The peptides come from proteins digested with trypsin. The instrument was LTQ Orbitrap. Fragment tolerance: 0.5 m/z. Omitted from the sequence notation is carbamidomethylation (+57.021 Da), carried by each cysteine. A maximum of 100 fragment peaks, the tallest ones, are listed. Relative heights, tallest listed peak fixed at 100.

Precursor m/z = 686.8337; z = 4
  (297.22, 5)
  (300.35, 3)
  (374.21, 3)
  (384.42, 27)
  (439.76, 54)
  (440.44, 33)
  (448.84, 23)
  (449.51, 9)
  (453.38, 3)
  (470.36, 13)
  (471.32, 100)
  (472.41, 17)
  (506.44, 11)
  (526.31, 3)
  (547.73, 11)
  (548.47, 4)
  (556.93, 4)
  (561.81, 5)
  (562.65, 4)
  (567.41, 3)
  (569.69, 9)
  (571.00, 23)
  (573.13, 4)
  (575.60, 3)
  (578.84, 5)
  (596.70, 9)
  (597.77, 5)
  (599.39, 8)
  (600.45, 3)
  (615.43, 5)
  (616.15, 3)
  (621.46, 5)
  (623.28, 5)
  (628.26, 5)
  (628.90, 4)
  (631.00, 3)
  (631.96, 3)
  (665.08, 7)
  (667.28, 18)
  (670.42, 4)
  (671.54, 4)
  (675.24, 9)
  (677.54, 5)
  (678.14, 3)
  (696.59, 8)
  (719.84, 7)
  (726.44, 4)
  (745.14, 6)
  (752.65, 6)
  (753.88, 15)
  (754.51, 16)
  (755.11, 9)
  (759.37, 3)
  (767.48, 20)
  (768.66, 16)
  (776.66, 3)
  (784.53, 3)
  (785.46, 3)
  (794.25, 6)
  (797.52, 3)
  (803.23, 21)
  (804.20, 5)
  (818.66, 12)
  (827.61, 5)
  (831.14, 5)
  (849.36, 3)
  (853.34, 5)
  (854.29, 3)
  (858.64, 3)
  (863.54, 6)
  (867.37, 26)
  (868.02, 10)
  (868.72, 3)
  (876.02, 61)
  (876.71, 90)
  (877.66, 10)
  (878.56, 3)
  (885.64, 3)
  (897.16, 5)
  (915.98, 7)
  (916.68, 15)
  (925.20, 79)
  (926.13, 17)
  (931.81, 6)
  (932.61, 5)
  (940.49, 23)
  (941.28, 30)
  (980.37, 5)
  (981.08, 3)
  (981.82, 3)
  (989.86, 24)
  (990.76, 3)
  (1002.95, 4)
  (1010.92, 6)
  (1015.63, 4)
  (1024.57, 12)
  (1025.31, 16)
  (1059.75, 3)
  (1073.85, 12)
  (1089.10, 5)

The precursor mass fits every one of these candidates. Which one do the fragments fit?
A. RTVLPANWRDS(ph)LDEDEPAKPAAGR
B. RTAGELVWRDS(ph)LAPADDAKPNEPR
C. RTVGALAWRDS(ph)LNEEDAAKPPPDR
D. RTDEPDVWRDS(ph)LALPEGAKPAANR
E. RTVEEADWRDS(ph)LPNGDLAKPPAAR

A: RTVLPANWRDS(ph)LDEDEPAKPAAGR. How many b and y ions does each candidate match? 28 for A, 7 for B, 12 for C, 15 for D and 6 for E.

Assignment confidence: very high
Fragment annotation:
471.32 y5
925.20 b15++
876.02 b15-H3PO4++
384.42 y8++
867.37 b14++
989.86 b16++
448.84 y9++
940.49 b16-H3PO4++
571.00 y11++
803.23 b13++
767.48 y8
472.41 y5 iso1
753.88 b13-H3PO4++
470.36 b4
818.66 b14-H3PO4++
1073.85 b18++
1024.57 b18-H3PO4++
506.44 y10++
599.39 y6
696.59 b12-H3PO4++
670.42 y7
374.21 y4
600.45 y6 iso1
567.41 b5